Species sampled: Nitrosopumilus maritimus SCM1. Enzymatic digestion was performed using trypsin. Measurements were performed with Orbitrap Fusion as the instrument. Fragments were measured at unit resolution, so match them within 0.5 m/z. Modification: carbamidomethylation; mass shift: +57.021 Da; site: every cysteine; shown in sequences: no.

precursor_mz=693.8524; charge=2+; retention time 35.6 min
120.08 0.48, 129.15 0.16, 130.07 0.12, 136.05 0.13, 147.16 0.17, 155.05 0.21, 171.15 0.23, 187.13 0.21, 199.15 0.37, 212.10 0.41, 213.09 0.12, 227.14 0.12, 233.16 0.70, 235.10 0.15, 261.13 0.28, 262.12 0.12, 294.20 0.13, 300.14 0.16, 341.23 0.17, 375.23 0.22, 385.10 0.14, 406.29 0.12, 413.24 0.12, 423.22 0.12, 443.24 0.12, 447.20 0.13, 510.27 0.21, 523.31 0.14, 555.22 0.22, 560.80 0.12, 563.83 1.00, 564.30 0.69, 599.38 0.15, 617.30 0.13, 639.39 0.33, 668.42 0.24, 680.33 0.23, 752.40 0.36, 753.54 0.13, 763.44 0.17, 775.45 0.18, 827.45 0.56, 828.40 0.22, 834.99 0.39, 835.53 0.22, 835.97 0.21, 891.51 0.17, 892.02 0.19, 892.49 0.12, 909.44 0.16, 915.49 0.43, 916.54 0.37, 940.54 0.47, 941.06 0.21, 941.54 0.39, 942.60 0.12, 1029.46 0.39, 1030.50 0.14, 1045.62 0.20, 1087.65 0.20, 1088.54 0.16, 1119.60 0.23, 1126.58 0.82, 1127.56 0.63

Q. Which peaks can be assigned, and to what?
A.
147.16: y1
262.12: y2
510.27: y4
639.39: y5
752.40: y6
915.49: y7
1029.46: y8
1126.58: y9
563.83: y9++
261.13: b2
129.15: y1-H2O
617.30: b5-H2O
233.16: a2
136.05: Y immonium
753.54: y6 iso1
1030.50: y8 iso1
1127.56: y9 iso1

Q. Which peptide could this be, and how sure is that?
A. FLPNYIEFTDK
Estimated probability: 99%

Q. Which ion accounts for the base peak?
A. m/z 563.83, ion y9++, the last 9 residues (PNYIEFTDK), charge 2+.

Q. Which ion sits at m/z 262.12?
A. Assignment for m/z 262.12: y2, i.e. the last 2 residues (DK), charge 1+.

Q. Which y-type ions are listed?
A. y1, y2, y4, y5, y6, y7, y8 and y9.

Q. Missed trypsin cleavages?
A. No site was missed.